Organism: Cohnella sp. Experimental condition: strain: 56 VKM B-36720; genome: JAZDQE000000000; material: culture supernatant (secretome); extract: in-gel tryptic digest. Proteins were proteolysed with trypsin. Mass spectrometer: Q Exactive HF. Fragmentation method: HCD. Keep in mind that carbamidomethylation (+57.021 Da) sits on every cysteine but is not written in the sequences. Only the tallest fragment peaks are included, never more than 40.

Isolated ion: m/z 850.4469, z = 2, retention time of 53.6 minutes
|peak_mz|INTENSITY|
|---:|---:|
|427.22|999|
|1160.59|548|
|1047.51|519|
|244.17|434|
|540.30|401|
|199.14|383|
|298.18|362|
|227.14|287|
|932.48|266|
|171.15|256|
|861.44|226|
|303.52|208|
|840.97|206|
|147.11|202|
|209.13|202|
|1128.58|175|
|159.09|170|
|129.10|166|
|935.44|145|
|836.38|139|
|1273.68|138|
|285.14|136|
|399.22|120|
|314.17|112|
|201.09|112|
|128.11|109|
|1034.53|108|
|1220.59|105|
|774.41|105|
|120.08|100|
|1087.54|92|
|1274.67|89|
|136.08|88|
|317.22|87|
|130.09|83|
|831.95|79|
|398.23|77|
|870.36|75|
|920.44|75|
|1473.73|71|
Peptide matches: {"[Acetyl]-LAAEILDASNNTGAAVK": 0.85}
Modifications: acetylation on the N-terminus
Chemical formula: C72H122N20O27
Monoisotopic mass: 1698.8788 Da
Precursor error: +0.2 ppm
Matched intensity: 66%
Fragment assignments: y1 = 147.11, y3 = 317.22, y8 = 774.41, y9 = 861.44, y10 = 932.48, y11 = 1047.51, y12 = 1160.59, y13 = 1273.68, b2 = 227.14, b3 = 298.18, b4 = 427.22, b5 = 540.30, y1-H2O = 129.10, y1-NH3 = 130.09, b2-H2O = 209.13, a1 = 128.11, a2 = 199.14, a4 = 399.22, int AE = 201.09, int AEI = 314.17